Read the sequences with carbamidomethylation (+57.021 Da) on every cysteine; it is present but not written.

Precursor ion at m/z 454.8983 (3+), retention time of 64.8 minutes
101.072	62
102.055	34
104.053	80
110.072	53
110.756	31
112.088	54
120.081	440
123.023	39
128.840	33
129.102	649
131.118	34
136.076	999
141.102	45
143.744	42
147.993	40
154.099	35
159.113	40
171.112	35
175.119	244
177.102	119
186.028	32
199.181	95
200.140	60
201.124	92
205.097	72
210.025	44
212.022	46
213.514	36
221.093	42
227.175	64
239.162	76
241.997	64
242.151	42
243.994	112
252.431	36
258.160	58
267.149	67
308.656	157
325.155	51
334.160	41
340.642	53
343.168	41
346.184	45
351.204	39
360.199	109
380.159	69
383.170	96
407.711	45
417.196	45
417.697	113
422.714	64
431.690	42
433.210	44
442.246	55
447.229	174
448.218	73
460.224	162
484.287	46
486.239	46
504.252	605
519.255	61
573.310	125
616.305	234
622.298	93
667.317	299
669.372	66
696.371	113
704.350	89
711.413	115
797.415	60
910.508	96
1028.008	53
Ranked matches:
1. AKFYSVYGSGQR: confident, 99%
Mods: none
Elemental formula: C62H91N17O18
Intensity explained: 44%
Cleavages seen: 6 of 11
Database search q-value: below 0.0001
Organism: Homo sapiens
Order not shown by the fragments: A1-K2, F3-V6, G10-Q11
Peak labels:
ion	m/z
immonium Q	101.072
immonium R-NH3	112.088
immonium F	120.081
immonium Y	136.076
y1	175.119
b2	200.140
int. YG	221.093
y6-H2O²⁺	325.155
y6²⁺	334.160
y3-NH3	343.168
y3	360.199
y4	447.229
y5-H2O	486.239
y5	504.252
y6	667.317
b6	696.371

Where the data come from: Species listed for the study: Homo sapiens and Mus musculus. Cleavage enzyme: trypsin. What were the spectra measured on? Q Exactive.